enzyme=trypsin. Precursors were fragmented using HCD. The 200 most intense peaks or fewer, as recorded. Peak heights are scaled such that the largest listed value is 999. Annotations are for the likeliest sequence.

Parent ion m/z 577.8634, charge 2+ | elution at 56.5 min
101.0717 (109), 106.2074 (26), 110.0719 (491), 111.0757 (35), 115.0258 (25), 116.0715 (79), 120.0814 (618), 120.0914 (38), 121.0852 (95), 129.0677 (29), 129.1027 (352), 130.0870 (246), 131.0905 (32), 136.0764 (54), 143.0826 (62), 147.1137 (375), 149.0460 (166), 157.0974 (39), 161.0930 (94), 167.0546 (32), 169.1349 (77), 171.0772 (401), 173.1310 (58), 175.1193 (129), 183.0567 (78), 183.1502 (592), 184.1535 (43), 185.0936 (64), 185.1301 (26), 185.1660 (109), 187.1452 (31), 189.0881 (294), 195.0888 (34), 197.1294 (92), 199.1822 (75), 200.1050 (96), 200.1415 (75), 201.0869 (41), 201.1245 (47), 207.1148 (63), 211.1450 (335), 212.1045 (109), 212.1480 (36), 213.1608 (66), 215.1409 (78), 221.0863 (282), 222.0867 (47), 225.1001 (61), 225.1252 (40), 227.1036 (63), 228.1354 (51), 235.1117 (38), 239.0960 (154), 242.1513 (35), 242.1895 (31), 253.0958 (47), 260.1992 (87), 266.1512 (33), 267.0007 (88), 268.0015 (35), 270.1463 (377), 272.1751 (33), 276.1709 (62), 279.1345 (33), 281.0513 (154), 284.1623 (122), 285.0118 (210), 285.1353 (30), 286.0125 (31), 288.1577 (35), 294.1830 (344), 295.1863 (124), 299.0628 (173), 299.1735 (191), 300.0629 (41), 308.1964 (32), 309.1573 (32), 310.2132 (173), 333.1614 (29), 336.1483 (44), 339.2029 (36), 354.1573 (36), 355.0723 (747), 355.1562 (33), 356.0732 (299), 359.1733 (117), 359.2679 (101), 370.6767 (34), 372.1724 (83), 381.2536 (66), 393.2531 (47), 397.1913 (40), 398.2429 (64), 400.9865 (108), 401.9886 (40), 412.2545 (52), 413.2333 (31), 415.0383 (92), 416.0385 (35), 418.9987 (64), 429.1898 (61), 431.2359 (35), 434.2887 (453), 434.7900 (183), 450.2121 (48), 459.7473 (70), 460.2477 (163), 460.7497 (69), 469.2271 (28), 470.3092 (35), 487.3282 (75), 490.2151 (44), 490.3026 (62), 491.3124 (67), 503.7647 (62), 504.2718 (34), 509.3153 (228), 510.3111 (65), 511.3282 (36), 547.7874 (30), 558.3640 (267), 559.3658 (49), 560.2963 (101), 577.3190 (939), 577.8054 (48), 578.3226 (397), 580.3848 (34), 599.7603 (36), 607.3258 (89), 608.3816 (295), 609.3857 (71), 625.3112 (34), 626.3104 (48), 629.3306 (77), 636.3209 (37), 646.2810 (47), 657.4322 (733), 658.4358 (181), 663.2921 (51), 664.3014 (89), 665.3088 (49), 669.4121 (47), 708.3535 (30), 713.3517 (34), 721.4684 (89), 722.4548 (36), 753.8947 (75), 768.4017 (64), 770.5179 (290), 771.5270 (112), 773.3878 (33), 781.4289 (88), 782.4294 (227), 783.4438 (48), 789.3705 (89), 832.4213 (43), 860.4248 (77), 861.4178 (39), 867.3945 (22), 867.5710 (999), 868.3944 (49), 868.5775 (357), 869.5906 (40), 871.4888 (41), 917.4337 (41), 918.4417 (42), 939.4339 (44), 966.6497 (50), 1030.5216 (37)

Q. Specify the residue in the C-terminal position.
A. Lysine (K)

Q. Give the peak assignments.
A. 101.0717 = immonium Q; 129.1027 = y1-H2O; 130.0870 = y1-NH3; 131.0905 = y1-NH3 M+1; 147.1137 = y1; 161.0930 = a2; 171.0772 = b2-H2O; 189.0881 = b2; 242.1895 = y2-H2O; 260.1992 = y2; 270.1463 = b3-H2O; 288.1577 = b3; 299.1735 = internal-VAQ; 310.2132 = internal-VPI; 359.2679 = y3; 381.2536 = internal-PIVA; 398.2429 = internal-VAQV; 412.2545 = internal-IVAQ; 434.2887 = y8^2+; 434.7900 = y8^2+ M+1; 487.3282 = y4; 558.3640 = y5; 559.3658 = y5 M+1; 608.3816 = internal-PIVAQV; 609.3857 = internal-PIVAQV M+1; 657.4322 = y6; 658.4358 = y6 M+1; 770.5179 = y7; 771.5270 = y7 M+1; 867.5710 = y8; 868.5775 = y8 M+1

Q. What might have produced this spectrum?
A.
- STVPIVAQVLK, 99%

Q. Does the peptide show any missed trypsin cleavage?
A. Count: 0.

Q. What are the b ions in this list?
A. b2 and b3.